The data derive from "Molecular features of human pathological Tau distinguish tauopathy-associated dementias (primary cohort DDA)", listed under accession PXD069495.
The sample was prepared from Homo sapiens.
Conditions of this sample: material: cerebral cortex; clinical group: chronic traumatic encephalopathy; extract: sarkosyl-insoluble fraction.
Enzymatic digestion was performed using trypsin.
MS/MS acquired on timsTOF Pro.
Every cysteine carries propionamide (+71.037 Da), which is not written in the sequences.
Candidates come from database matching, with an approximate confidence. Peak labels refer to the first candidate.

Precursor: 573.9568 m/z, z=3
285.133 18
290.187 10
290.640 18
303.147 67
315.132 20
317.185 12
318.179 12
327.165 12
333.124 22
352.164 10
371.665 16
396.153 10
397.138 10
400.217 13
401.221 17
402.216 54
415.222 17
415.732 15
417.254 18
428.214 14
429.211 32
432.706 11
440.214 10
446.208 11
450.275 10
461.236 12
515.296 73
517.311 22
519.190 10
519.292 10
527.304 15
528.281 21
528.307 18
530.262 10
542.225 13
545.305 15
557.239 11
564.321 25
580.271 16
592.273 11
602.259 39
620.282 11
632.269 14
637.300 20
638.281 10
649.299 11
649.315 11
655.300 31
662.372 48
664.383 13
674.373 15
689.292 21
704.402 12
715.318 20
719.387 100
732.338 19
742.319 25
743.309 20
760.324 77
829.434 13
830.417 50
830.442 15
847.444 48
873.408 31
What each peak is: 285.133: y2-H2O, 303.147: y2, 315.132: int ADQ, 318.179: int GFL, 333.124: int CTG, 400.217: a4, 402.216: y3, 428.214: b4, 446.208: int CTGL, 515.296: y4, 519.190: int DQCT, 602.259: b5, 662.372: y5, 719.387: y6, 732.338: a7, 742.319: b7-H2O, 743.309: b7-NH3, 760.324: b7, 830.417: y7-NH3, 847.444: y7, 873.408: b8
Possible peptides:
1. LADQCTGLQGFLVFH [0.99]
Mods: only the fixed ones | Formula: C78H118N20O22S | Share of listed intensity explained: 55% | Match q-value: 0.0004 | Observed mass: 1718.849 Da | Cleavage: one end was not made by the enzyme